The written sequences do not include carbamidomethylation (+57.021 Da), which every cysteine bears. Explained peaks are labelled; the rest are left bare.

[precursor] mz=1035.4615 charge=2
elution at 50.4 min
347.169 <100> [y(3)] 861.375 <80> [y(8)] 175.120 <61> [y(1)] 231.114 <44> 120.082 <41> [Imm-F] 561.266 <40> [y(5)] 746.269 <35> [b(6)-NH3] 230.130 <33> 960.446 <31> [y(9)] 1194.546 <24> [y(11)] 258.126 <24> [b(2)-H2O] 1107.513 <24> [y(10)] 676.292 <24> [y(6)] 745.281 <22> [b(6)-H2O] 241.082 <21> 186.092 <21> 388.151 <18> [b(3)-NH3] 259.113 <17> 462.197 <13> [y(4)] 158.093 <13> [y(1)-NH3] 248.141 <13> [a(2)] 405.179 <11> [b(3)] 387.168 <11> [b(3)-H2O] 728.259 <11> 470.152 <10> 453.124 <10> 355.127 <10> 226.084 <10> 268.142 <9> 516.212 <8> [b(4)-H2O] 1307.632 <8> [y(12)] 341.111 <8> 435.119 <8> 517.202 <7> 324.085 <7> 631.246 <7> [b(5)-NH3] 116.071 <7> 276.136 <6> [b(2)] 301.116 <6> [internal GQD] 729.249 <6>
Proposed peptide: QFEQ(deam)NDLSFVGQDVDGDR [favoured] or QFEQN(deam)DLSFVGQDVDGDR [outside chance]
The peaks do not settle the modification site.
Protein's organism: Homo sapiens | Observed mass: 2068.908 Da

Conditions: The sample was sourced from Homo sapiens. The protease used was trypsin. Fragmented by HCD.